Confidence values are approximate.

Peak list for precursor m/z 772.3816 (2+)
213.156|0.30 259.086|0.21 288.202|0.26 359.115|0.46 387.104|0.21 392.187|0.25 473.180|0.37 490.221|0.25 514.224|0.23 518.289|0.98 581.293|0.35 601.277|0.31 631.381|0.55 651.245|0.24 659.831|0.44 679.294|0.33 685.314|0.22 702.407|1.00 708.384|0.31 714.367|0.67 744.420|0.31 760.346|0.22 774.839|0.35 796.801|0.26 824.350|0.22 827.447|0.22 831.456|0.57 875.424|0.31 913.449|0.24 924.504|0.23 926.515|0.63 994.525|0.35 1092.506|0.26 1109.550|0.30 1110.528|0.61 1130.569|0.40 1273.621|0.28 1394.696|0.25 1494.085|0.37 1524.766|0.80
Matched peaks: {"y5": 518.289, "y6": 631.381, "y7": 702.407, "b7-18": 824.350, "y8": 831.456, "y9": 994.525, "y10-17": 1092.506, "y10": 1109.550}
Top candidate: GTIYDYEALSLNGK [90%]
Mods: none
Elemental formula: C69H106N16O24
Error: -5.1 ppm
Matched intensity: 28%
Bond coverage: 6 of 13
From protein: Epididymal secretory glutathione peroxidase (Gpx5, P21765)
Neutral mass: 1542.749 Da
Order not fixed by the main ion series: G1-Y4, S10-K14

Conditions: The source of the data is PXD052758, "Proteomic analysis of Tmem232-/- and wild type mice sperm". Sample: Mus musculus. Recorded for this sample: material: sperm from caudal epididymis; time: 8 weeks old; multiplexed genotypes: Tmem232 knockout and wild type. The enzyme used for digestion was trypsin. Note that the instrument was timsTOF Pro. Where isotope peaks gave a fragment's charge, it was converted to its singly charged m/z.